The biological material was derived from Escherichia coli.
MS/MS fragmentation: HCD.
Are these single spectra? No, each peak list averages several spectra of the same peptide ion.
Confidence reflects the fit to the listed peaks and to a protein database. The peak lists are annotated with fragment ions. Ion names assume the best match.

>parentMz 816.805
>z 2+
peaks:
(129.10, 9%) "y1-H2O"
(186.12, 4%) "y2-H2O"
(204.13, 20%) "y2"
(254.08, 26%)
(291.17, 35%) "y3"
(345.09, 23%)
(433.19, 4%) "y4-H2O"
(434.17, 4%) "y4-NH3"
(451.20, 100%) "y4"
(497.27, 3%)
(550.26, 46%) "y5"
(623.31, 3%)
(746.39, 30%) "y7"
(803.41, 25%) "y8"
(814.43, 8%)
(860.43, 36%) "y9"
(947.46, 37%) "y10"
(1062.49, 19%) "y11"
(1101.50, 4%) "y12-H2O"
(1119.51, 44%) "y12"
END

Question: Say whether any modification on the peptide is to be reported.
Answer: Yes, record phosphorylation on S2 and carbamidomethylation on C13.

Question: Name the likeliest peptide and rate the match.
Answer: DS[Phospho]CQGDSGGPVVC[Carbamidomethyl]SGK
Certainty: 0.99

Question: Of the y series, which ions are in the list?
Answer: y2, y3, y4, y5, y7, y8, y9, y10, y11 and y12.

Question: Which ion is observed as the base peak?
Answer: m/z 451.20 is identified as y4, representing the last 4 residues (CSGK), charge 1+.

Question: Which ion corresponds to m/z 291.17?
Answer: It is y3 at m/z 291.17: the last 3 residues (SGK), charge 1+.